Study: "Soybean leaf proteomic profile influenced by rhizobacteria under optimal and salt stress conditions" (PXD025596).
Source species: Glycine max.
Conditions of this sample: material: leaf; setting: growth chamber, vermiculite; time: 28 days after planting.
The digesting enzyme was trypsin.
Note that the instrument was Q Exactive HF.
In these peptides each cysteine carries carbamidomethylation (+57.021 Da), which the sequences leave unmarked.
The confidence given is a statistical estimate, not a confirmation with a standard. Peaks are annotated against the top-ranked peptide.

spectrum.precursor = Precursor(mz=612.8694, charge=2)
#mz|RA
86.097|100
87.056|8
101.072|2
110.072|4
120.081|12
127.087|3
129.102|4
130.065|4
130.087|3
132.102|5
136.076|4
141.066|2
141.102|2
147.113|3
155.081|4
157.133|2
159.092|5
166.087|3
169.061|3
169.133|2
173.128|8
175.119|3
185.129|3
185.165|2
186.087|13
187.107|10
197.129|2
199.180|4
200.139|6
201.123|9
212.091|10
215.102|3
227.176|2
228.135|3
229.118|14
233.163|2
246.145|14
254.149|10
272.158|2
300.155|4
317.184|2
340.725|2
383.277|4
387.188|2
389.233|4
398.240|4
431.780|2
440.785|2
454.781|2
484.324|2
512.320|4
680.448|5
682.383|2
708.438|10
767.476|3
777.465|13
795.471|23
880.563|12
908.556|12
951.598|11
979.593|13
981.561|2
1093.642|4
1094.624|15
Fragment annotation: y1 +I = 132.102; y2 +N = 246.145; y3 +A = 317.184; b2 +IL = 227.176; b3 +R = 383.277; b4 +E = 512.320; b6 +PV = 708.438; b7 +S = 795.471; b7²⁺ = 398.240; b8 +I = 908.556; b8²⁺ = 454.781; b9 +A = 979.593; b10 +N = 1093.642; y2-H2O = 228.135; y2-NH3 = 229.118; y3-NH3 = 300.155; y10-NH3 = 1094.624; b7-H2O = 777.465; b7-H2O²⁺ = 389.233; a2 = 199.180; a4 = 484.324; a6 = 680.448; a7 = 767.476; a8 = 880.563; a9 = 951.598; internal IA-CO = 157.133; internal PV-CO = 169.133; internal SI-CO = 173.128; internal IA = 185.129; internal AN = 186.087; internal VS = 187.107; internal PV = 197.129; internal SI = 201.123; internal SIA-H2O = 254.149; internal SIA = 272.158; immonium L/I = 86.097; immonium N = 87.056
Shortlist:
* ILREPVSIANI	99%
Monoisotopic mass: 1223.7238 Da
Mass error: +0.4 ppm
Intensity explained: 79%
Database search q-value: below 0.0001
Observed mass: 1223.724 Da